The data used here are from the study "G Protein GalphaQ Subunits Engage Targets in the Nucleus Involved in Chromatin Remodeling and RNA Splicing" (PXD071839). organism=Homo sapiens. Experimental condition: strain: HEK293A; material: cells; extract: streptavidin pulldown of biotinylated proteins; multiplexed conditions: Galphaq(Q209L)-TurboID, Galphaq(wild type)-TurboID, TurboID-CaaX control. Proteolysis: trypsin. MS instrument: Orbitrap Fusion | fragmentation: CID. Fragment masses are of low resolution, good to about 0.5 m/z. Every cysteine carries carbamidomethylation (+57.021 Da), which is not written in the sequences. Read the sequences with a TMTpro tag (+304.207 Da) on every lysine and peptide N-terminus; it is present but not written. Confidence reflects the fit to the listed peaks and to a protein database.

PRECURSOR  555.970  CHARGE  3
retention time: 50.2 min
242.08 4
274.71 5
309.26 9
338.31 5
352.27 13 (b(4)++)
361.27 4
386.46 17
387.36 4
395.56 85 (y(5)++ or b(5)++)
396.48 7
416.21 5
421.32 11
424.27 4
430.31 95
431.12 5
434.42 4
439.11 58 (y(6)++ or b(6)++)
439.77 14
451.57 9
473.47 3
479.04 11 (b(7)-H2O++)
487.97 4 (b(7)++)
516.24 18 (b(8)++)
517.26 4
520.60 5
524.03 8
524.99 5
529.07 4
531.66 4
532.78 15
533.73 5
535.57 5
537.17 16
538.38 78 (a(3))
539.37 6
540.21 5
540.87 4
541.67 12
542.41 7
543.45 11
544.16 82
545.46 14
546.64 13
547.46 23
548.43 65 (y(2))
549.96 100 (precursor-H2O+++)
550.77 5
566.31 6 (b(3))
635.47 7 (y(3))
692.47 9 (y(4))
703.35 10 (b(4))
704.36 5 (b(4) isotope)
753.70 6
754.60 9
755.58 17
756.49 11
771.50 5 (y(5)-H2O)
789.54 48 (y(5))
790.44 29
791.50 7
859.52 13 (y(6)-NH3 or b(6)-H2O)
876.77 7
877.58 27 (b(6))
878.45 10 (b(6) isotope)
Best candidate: SSSHSSPGSPK
Estimated confidence: firm
Alternative assignments: none close
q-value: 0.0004
Source protein: Zinc finger CCHC domain-containing protein 8 (ZCCHC8, Q6NZY4)
Species: Homo sapiens